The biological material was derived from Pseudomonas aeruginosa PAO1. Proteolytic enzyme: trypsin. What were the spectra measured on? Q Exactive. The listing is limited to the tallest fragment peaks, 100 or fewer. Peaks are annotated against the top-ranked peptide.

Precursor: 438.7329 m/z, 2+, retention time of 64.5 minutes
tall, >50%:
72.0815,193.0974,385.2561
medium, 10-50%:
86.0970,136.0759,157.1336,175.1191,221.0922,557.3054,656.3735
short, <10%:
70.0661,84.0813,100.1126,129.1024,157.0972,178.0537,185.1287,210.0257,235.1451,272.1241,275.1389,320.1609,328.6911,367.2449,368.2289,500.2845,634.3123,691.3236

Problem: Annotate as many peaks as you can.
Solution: y1 +R (175.1191), y3 +PL (385.2561), y4 +D (500.2845), y5 +G (557.3054), y6 +V (656.3735), y6++ (328.6911), b2 +GY (221.0922), b3 +V (320.1609), y3-H2O (367.2449), y3-NH3 (368.2289), a2 (193.0974), int VG-CO (129.1024), int VG (157.0972), int VGD (272.1241), immonium P (70.0661), immonium V (72.0815), immonium L/I (86.0970), immonium Y (136.0759)

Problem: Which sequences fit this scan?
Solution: GYVGDPLR (0.99)